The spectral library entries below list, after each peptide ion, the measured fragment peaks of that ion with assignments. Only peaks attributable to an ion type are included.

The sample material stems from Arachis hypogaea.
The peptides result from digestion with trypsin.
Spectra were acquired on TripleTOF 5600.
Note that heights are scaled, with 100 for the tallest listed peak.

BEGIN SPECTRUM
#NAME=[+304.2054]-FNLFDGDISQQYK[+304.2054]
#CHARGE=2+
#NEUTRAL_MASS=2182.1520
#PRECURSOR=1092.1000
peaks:
305.2123=31 (intact tag)
424.2821=29 (a1)
451.3217=100 (y1)
452.2819=97 (b1)
614.3664=18 (y2)
651.4068=33 (a3)
679.3959=62 (b3)
742.4371=41 (y3)
826.4694=28 (b4)
940.5048=20 (y5-NH3)
941.5034=74 (b5)
957.5180=34 (y5)
1070.5955=45 (y6)
1083.0813=28 (parent-H2O++)
1083.5680=18 (parent-NH3++)
1113.5624=62 (b7)
1226.6172=22 (b8)
1296.6218=17 (b9-NH3)
1313.6927=21 (b9)
1441.7173=22 (b10)
END SPECTRUM
Estimated confidence: confident

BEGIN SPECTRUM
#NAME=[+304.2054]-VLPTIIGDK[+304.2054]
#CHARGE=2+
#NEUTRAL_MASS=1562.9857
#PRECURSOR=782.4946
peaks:
305.2095=8 (intact tag)
376.2847=5 (a1)
404.2814=46 (b1)
425.2737=2 (y5++)
451.3157=16 (y1)
489.3638=3 (a2)
517.3614=30 (b2)
566.3522=1 (y2)
623.3637=6 (y3)
715.4613=2 (b4)
736.4425=5 (y4)
828.5536=3 (b5)
849.5220=1 (y5)
941.6433=2 (b6)
950.5766=2 (y6)
1047.6274=23 (y7)
1113.6968=3 (b8)
1160.7075=9 (y8)
1563.9812=100 (parent)
END SPECTRUM
Estimated confidence: confident

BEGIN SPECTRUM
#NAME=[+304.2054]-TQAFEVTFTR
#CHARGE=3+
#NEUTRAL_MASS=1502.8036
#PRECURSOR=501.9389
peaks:
158.0946=47 (y1-NH3)
175.1220=100 (y1)
259.1395=32 (y2-NH3)
305.2110=34 (intact tag)
406.2561=37 (b1)
423.2389=18 (y3)
506.3254=23 (a2)
507.2563=16 (y4-NH3)
516.3141=21 (b2-H2O)
524.2759=49 (y4)
534.3251=81 (b2)
577.3642=24 (a3)
605.3470=93 (b3)
623.3453=77 (y5)
734.3800=25 (y6-H2O)
752.3989=54 (y6)
752.4288=18 (b4)
899.4486=18 (y7)
END SPECTRUM
Estimated confidence: confident

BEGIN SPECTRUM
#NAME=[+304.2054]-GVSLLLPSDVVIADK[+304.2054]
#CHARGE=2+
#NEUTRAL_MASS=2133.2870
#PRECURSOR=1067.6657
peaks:
300.1185=2 (int(PSD))
305.2131=2 (intact tag)
362.2331=5 (b1)
399.1888=2 (int(PSDV))
433.3046=3 (a2)
451.3171=11 (y1)
461.3000=7 (b2)
498.2524=1 (int(PSDVV))
530.3184=2 (b3-H2O)
548.3295=6 (b3)
566.3400=3 (y2)
633.4205=2 (a4)
637.3790=5 (y3)
643.4082=4 (b4-H2O)
661.4135=9 (b4)
750.4703=3 (y4)
774.4987=20 (b5)
887.5838=28 (b6)
948.5928=1 (y6)
1058.6398=1 (parent-H2O++)
1186.6982=1 (b9)
1247.7096=20 (y9)
1285.7777=1 (b10)
1360.8026=3 (y10)
1384.8186=1 (b11)
1473.8644=1 (y11)
1497.9213=1 (b12)
2134.2839=100 (parent)
END SPECTRUM
Estimated confidence: confident

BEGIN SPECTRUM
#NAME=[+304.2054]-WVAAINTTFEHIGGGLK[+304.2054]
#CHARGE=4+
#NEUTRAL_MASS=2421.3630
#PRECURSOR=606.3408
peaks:
414.1780=27 (int(FEH))
451.3181=100 (y1)
491.2992=56 (b1)
493.2987=24 (y7++)
562.3567=25 (a2)
590.3492=49 (b2)
621.4279=17 (y3)
661.3935=83 (b3)
732.4138=45 (y11++)
732.4469=52 (b4)
735.4690=63 (y5)
END SPECTRUM
Estimated confidence: confident